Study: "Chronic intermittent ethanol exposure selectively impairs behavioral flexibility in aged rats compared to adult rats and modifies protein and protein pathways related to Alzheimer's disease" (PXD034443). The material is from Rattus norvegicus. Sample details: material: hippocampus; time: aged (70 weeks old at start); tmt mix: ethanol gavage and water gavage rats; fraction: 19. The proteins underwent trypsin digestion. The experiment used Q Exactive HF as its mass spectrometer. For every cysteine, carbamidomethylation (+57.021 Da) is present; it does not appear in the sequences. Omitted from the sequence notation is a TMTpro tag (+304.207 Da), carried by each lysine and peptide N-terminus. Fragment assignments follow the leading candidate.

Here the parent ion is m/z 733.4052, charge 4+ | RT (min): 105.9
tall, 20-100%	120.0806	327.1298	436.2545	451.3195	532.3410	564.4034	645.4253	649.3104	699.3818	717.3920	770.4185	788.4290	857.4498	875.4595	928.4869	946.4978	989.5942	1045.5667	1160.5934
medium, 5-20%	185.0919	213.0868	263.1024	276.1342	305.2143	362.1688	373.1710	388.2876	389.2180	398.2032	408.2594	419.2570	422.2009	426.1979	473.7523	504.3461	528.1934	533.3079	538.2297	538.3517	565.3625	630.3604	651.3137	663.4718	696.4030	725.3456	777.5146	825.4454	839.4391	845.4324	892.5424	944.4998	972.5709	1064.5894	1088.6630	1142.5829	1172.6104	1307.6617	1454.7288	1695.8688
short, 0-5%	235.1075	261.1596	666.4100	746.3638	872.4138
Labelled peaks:
120.0806 → Imm-F
185.0919 → PS internal
213.0868 → PD internal
235.1075 → DF-CO internal
261.1596 → LF internal
263.1024 → DF internal
276.1342 → FQ internal
305.2143 → tag ion
327.1298 → PDN internal
362.1688 → VDF internal
373.1710 → SAVD internal
389.2180 → FQL internal
408.2594 → a1
426.1979 → VPDN internal
436.2545 → b1
451.3195 → y1
533.3079 → b2
538.2297 → DFFQ internal
564.4034 → y2
630.3604 → b3
663.4718 → y3
699.3818 → b4-H2O
717.3920 → b4
770.4185 → b5-H2O
777.5146 → y4
788.4290 → b5
857.4498 → b6-H2O
875.4595 → b6
892.5424 → y5
928.4869 → b7-H2O
946.4978 → b7
972.5709 → y6-NH3
989.5942 → y6
1045.5667 → b8
1088.6630 → y7
1142.5829 → b9-H2O
1160.5934 → b9
1307.6617 → b10
1454.7288 → b11
1695.8688 → b13
Sequence: MPPSASAVDFFQLFVPDNVLK (confident, 99%)
Chemical formula: C125[13C]14H214N26[15N]4O36S
Monoisotopic mass: 2929.5909 Da
Precursor mass error: +0.3 ppm
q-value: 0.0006
Source protein: PiggyBac transposable element derived 5 (Pgbd5, D3ZSZ4)
Position in protein: 115-135
Protein's organism: Rattus norvegicus